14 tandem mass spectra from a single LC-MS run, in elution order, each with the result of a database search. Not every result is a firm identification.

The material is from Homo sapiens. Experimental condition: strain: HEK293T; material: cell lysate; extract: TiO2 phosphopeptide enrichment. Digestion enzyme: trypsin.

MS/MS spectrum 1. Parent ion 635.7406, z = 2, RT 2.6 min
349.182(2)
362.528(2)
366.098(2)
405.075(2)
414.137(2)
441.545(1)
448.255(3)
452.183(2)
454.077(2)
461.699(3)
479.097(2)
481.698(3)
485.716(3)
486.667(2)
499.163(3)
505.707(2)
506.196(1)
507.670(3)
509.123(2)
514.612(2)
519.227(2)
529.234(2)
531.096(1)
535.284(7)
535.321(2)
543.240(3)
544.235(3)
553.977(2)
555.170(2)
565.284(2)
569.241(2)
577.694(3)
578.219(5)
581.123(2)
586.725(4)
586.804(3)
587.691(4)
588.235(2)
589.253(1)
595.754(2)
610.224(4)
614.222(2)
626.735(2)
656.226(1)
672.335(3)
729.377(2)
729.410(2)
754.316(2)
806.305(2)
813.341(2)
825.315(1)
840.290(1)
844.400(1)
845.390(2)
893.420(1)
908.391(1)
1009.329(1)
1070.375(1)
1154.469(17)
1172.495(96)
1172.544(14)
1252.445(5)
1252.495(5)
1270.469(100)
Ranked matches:
1) DSGS(+79.97)DGHSVSSR (prob. 0.85)
2) something unlisted (prob. 0.15)
Taxon: Homo sapiens
Annotated peaks:
- 349.182: y3
- 448.255: y4
- 485.716: y10-H3PO4++
- 506.196: y9++
- 529.234: y11-H3PO4++
- 535.284: y5
- 578.219: y11++
- 581.123: b6-H2O
- 626.735: precursor-H2O++
- 672.335: y6
- 729.377: y7
- 844.400: y8
- 1009.329: b10
- 1270.469: precursor

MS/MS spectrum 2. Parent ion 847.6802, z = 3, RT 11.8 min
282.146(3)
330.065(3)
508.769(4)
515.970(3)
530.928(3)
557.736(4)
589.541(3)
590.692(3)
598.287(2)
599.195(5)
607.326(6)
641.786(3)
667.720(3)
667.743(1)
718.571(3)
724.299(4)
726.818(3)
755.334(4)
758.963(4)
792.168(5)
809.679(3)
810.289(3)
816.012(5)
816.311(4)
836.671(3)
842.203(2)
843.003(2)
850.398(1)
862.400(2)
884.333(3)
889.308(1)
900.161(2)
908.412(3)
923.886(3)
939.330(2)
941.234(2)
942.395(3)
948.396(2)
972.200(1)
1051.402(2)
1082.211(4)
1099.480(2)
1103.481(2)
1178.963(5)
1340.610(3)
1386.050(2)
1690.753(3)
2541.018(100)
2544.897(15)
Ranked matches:
1) SPPASSAASADQHSQSGSSS(+79.97)DNTER (prob. 0.30)
2) SPPASSAASADQHSQSGSS(+79.97)SDNTER (prob. 0.25)
3) SPPASSAASADQHSQSGS(+79.97)SSDNTER (prob. 0.20)
4) SPPASSAASADQHSQSGSSSDNT(+79.97)ER (prob. 0.10)
5) something unlisted (prob. 0.15)
Taxon: Homo sapiens
Annotated peaks (top candidate):
- 282.146: b3
- 598.287: b7
- 667.743: y12++
- 755.334: b16++
- 884.333: y16-H2O++
- 1051.402: y20++
- 1178.963: y23++
- 2541.018: precursor

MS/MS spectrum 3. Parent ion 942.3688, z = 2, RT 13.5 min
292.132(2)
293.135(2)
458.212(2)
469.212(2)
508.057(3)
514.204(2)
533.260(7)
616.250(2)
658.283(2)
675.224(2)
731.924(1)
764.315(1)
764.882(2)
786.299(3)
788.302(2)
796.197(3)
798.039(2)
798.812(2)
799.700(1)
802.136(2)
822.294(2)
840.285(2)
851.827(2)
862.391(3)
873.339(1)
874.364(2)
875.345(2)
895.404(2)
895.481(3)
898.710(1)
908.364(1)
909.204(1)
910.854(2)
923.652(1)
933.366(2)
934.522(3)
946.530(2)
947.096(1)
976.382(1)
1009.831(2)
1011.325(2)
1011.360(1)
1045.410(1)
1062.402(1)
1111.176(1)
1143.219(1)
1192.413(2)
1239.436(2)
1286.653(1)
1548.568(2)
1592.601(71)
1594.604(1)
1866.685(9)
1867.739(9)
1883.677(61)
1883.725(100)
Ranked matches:
1) YQPQQDM(+15.99)S(+79.97)QEGYGTR (prob. 0.25)
2) YQPQQDM(+15.99)SQEGYGT(+79.97)R (prob. 0.15)
3) YQPQQDM(+15.99)SQEGY(+79.97)GTR (prob. 0.15)
4) something unlisted (prob. 0.45)
Annotated peaks (top candidate):
- 292.132: b2
- 788.302: y13-NH3++
- 851.827: y14-H2O++
- 933.366: precursor-H2O++
- 976.382: b8-H3PO4
- 1239.436: y10
- 1592.601: y13
- 1883.725: precursor

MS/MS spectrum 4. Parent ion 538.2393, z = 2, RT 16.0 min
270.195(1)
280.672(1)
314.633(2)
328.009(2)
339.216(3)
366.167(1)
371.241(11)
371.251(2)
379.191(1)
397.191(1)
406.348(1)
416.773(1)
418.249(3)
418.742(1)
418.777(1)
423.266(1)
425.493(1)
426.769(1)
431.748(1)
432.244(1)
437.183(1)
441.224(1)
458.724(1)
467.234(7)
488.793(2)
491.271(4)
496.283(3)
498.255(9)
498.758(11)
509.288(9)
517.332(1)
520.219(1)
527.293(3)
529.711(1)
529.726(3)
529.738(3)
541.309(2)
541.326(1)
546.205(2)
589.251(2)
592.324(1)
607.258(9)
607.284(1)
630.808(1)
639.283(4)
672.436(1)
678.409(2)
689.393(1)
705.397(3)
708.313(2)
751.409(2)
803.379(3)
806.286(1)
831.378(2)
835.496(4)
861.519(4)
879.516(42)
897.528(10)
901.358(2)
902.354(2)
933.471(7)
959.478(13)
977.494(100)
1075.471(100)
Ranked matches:
1) RLS(+79.97)TS(+79.97)PVR (prob. 0.65)
2) RLS(+79.97)T(+79.97)SPVR (prob. 0.25)
Taxon: Homo sapiens
Annotated peaks (top candidate):
- 270.195: b2
- 339.216: b3-H3PO4
- 371.241: y3
- 437.183: b3
- 520.219: b4-H2O
- 529.726: precursor-NH3++
- 541.309: y5-H3PO4
- 607.258: b5-H3PO4
- 639.283: y5
- 708.313: y6-H3PO4
- 803.379: b7-H3PO4
- 806.286: y6
- 901.358: b7
- 902.354: y7-NH3
- 1075.471: precursor

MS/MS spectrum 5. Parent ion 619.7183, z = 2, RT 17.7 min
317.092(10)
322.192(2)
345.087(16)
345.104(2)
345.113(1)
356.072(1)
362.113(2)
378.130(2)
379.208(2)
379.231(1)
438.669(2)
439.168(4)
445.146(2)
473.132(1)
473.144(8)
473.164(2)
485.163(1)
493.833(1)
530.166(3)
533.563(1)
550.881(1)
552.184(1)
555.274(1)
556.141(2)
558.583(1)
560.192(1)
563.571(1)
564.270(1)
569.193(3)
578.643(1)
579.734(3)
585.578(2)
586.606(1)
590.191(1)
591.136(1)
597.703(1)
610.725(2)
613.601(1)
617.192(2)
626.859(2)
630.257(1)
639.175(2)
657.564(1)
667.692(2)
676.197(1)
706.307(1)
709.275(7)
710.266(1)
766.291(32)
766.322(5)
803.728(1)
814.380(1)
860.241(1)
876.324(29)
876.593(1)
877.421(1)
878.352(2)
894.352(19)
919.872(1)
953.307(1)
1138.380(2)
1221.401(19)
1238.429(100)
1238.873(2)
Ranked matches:
1) TY(+79.97)QGSY(+79.97)GFR (prob. 0.98)
Taxon: Homo sapiens
Annotated peaks:
- 317.092: a2
- 322.192: y2
- 345.087: b2
- 379.208: y3
- 438.669: y7-H2O++
- 439.168: y7-NH3++
- 445.146: a3
- 473.144: b3
- 530.166: b4
- 560.192: y8-H2O++
- 569.193: y8++
- 617.192: b5
- 709.275: y5
- 766.291: y6
- 860.241: b6
- 876.324: y7-H2O
- 894.352: y7
- 1238.429: precursor

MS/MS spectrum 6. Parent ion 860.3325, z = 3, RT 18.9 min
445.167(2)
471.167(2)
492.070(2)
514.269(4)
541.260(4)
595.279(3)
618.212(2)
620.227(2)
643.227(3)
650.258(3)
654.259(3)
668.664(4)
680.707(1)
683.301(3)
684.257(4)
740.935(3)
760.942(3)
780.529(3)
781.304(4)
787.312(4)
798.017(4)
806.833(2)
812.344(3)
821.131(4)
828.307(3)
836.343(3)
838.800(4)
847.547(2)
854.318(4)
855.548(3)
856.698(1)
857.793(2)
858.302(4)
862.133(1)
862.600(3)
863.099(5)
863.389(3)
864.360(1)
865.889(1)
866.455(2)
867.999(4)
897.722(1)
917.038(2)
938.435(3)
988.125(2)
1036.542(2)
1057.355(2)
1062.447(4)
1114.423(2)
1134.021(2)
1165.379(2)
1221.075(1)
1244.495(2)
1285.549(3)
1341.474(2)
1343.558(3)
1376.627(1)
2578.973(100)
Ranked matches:
1) DYSDHPSGGSY(+79.97)RDSYESYGNSR (prob. 0.30)
2) DYSDHPS(+79.97)GGSYRDSYESYGNSR (prob. 0.15)
3) DYSDHPSGGS(+79.97)YRDSYESYGNSR (prob. 0.10)
4) something unlisted (prob. 0.45)
Annotated peaks (top candidate):
- 618.212: b5
- 683.301: y6
- 812.344: y7
- 854.318: precursor-H2O+++
- 1062.447: y9
- 2578.973: precursor

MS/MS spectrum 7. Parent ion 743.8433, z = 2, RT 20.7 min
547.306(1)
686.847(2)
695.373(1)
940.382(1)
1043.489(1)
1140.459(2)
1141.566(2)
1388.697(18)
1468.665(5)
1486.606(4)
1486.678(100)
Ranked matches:
1) RTSLS(+79.97)AEDAEVTK (prob. 0.40)
2) RTS(+79.97)LSAEDAEVTK (prob. 0.35)
3) RT(+79.97)SLSAEDAEVTK (prob. 0.15)
Taxon: Homo sapiens
Annotated peaks (top candidate):
- 547.306: y5
- 940.382: b8
- 1140.459: b10
- 1141.566: b11-H3PO4
- 1486.678: precursor

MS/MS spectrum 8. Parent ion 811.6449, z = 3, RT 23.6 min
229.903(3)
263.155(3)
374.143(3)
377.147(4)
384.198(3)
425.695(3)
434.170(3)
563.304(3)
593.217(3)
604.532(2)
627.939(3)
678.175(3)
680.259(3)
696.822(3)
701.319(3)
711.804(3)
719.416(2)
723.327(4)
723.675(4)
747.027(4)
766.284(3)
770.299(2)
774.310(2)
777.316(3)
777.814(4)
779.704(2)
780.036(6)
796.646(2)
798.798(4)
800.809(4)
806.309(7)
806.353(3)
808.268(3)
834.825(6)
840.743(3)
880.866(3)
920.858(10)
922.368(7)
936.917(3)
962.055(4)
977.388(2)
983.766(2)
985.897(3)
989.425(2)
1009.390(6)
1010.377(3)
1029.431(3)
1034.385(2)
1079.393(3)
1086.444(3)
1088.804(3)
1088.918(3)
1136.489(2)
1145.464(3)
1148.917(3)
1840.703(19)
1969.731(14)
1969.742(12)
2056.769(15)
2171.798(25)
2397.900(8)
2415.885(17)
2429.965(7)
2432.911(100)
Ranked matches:
1) FNDSEGDDTEETEDY(+79.97)RQFR (prob. 0.90)
Taxon: Homo sapiens
Annotated peaks:
- 377.147: b3
- 593.217: b5
- 777.316: y11++
- 777.814: y11++ 13C
- 834.825: y12++
- 920.858: y14++
- 1840.703: y14
- 1969.742: y15
- 2056.769: y16
- 2171.798: y17
- 2432.911: precursor

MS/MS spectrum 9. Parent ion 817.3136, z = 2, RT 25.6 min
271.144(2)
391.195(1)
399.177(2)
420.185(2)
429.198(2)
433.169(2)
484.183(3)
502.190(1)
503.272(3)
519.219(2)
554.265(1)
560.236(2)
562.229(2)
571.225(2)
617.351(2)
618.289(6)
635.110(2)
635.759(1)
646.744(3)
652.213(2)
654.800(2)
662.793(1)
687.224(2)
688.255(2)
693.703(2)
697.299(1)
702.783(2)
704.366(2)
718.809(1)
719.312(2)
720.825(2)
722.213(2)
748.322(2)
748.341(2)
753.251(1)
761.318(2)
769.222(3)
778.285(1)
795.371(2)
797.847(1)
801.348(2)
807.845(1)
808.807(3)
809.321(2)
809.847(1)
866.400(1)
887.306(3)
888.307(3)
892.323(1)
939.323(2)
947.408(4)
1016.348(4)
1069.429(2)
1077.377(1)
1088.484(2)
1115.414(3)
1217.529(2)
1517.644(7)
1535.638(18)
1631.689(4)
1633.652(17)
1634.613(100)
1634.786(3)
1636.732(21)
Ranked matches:
1) NGFEAVEAEGS(+79.97)AGC(+57.02)R (prob. 0.90)
Taxon: Homo sapiens
Annotated peaks:
- 502.190: b5-NH3
- 519.219: b5
- 618.289: b6
- 687.224: y6
- 808.807: precursor-NH3++
- 887.306: y8
- 947.408: b9
- 1016.348: y9
- 1088.484: y11-H3PO4
- 1115.414: y10
- 1217.529: y12-H3PO4

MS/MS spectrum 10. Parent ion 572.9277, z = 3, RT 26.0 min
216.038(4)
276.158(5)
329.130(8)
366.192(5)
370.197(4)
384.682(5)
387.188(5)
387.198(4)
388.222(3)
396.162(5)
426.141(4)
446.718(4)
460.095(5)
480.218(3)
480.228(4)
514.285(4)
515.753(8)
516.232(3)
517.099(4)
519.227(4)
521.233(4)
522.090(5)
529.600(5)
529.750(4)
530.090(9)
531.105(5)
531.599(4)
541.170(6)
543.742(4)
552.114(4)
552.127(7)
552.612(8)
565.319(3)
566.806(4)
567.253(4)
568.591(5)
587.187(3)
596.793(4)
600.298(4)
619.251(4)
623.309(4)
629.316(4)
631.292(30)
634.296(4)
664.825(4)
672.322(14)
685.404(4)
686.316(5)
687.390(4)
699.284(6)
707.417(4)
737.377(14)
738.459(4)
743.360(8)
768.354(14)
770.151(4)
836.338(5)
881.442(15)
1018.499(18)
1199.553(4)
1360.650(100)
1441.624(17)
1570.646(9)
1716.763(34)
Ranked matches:
1) Y(+79.97)LDNIHLHPEEEK (prob. 0.99)
Taxon: Homo sapiens
Annotated peaks:
- 216.038: a1
- 276.158: y2
- 329.130: a2
- 384.682: y6++
- 387.188: y3-H2O
- 516.232: y4-H2O
- 543.742: b8++
- 567.253: precursor-NH3+++
- 623.309: y10++
- 631.292: y5
- 672.322: y11-NH3++
- 699.284: b5
- 737.377: y12++
- 768.354: y6
- 836.338: b6
- 881.442: y7
- 1018.499: y8
- 1360.650: y11
- 1441.624: b11
- 1570.646: b12
- 1716.763: precursor

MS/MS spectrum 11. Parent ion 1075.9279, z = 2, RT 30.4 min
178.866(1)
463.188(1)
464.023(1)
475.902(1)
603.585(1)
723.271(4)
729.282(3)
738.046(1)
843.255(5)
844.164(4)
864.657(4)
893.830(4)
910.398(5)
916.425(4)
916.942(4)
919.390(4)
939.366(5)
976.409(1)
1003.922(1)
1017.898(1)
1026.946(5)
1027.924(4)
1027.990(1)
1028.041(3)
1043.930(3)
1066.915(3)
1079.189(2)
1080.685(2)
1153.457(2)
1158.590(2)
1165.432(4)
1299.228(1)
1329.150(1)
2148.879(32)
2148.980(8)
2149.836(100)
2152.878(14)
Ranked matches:
1) QLLC(+57.02)T(+79.97)NEDVSS(+79.97)PASADQR (prob. 0.30)
2) QLLC(+57.02)T(+79.97)NEDVSSPAS(+79.97)ADQR (prob. 0.15)
3) QLLC(+57.02)T(+79.97)NEDVS(+79.97)SPASADQR (prob. 0.05)
4) something unlisted (prob. 0.50)
Annotated peaks (top candidate):
- 939.366: b7
- 1026.946: precursor-H3PO4++
- 1066.915: precursor-H2O++
- 1153.457: b9

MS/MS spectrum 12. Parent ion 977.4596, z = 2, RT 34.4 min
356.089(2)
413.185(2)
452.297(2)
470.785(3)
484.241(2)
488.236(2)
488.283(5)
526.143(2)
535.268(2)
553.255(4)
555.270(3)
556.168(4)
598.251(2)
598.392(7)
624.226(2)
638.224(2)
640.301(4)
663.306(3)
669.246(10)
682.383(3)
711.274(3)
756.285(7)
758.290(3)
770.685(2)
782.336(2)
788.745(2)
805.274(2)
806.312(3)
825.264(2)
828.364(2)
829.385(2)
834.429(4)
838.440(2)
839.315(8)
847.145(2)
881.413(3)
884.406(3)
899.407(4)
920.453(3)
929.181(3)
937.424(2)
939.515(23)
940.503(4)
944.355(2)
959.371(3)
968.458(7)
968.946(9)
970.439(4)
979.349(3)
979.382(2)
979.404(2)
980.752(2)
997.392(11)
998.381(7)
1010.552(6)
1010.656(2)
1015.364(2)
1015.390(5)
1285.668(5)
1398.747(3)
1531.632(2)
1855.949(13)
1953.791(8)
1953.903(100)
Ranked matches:
1) TSS(+79.97)AELSTSAPDEPLLQK (prob. 0.75)
2) T(+79.97)SSAELSTSAPDEPLLQK (prob. 0.05)
3) TS(+79.97)SAELSTSAPDEPLLQK (prob. 0.05)
Taxon: Homo sapiens
Annotated peaks (top candidate):
- 356.089: b3
- 556.168: b5
- 598.392: y5
- 669.246: b6
- 756.285: b7
- 834.429: y16-H3PO4++
- 839.315: b8-H2O
- 939.515: y8
- 944.355: b9
- 968.458: precursor-H2O++
- 968.946: precursor-NH3++
- 997.392: b10-H2O
- 1010.552: y9
- 1015.390: b10
- 1285.668: y12
- 1398.747: y13
- 1953.903: precursor

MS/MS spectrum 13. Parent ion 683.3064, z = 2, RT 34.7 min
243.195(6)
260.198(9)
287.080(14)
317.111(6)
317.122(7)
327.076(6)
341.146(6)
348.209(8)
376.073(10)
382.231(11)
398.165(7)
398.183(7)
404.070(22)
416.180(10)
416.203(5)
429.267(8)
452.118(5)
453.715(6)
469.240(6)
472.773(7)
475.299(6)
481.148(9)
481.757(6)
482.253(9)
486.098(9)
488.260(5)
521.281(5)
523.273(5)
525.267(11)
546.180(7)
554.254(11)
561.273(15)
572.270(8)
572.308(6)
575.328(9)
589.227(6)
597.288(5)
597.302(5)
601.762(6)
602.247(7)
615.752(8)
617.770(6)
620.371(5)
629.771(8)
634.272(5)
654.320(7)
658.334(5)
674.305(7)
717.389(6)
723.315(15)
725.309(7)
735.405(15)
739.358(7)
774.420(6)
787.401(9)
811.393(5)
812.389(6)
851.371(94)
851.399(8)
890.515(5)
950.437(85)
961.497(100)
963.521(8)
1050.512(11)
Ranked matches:
1) DGGSVVGASVFY(+79.97)K (prob. 0.98)
Taxon: Homo sapiens
Annotated peaks:
- 317.111: b4
- 398.165: b5-H2O
- 416.180: b5
- 572.270: b7
- 597.288: y11++
- 674.305: precursor-H2O++
- 723.315: y5
- 811.393: b10-H2O
- 851.371: y7
- 950.437: y8

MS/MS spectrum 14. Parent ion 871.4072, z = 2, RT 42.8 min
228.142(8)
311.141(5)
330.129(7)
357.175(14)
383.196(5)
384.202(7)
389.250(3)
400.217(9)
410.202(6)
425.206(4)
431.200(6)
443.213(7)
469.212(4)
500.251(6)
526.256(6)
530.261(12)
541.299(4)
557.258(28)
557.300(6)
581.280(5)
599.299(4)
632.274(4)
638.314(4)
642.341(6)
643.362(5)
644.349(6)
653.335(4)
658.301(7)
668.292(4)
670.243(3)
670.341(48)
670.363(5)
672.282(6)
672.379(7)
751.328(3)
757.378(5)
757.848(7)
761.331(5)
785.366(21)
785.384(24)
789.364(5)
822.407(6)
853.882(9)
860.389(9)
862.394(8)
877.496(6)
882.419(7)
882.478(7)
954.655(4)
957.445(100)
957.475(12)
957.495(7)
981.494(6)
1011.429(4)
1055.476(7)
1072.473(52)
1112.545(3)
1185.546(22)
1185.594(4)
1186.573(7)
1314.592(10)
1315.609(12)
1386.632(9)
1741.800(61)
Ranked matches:
1) GAVEAELDPVEY(+79.97)TLR (prob. 0.99)
Taxon: Homo sapiens
Annotated peaks:
- 330.129: int(EAE)
- 357.175: b4
- 389.250: y3
- 410.202: b5-H2O
- 443.213: int(EAEL)
- 557.258: b6
- 632.274: y4
- 642.341: a7
- 670.243: int(PVEY(+79.97)T)
- 670.341: b7
- 757.848: y12++
- 761.331: y5
- 785.366: b8
- 822.407: precursor-H3PO4++
- 860.389: y6
- 862.394: precursor-H2O++
- 882.419: b9
- 957.445: y7
- 981.494: b10
- 1072.473: y8
- 1185.546: y9
- 1314.592: y10
- 1741.800: precursor